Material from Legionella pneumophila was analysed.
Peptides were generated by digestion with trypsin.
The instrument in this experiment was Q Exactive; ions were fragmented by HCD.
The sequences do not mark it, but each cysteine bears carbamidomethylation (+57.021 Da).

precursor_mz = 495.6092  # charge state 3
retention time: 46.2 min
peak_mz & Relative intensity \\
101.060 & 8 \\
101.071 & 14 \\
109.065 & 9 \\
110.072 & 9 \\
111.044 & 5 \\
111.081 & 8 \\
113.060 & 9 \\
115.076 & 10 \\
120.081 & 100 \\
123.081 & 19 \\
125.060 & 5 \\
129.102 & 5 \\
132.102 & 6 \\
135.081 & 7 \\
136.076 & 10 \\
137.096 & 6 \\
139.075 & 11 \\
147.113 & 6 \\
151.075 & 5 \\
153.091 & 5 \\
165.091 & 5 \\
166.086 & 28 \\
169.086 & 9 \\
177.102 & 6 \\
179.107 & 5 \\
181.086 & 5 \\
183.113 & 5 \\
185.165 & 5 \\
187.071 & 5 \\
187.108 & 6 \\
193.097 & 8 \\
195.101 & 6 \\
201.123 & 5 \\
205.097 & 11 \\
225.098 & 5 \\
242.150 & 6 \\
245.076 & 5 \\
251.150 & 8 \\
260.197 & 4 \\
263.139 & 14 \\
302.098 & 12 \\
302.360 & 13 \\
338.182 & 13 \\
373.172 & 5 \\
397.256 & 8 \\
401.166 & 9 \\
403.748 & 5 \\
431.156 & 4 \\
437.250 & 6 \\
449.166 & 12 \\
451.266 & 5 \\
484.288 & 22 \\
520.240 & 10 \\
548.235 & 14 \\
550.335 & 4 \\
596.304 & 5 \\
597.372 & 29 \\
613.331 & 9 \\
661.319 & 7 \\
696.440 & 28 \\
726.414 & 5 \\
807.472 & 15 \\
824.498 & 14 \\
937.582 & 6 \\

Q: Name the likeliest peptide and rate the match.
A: FGEDVLQVISHIK
ID confidence: firm

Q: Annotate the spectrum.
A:
101.071,imm Q
110.072,imm H
120.081,imm F
129.102,y1-H2O
147.113,y1
177.102,a2
183.113,internal IS-H2O
187.071,internal GE
201.123,internal IS
205.097,b2
225.098,internal SH
242.150,internal LQ
245.076,internal ED
251.150,internal HI
260.197,y2
302.098,internal GED
338.182,internal ISH
397.256,y3
401.166,internal GEDV
403.748,y7-H2O++
431.156,b4-H2O
437.250,internal VISH
449.166,b4
451.266,internal ISHI
484.288,y4
520.240,a5
548.235,b5
597.372,y5
661.319,b6
696.440,y6
807.472,y7-NH3
824.498,y7
937.582,y8

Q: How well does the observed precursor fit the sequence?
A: The theoretical m/z is 495.6084, which gives an error of +1.5 ppm.

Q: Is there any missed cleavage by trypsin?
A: None were missed.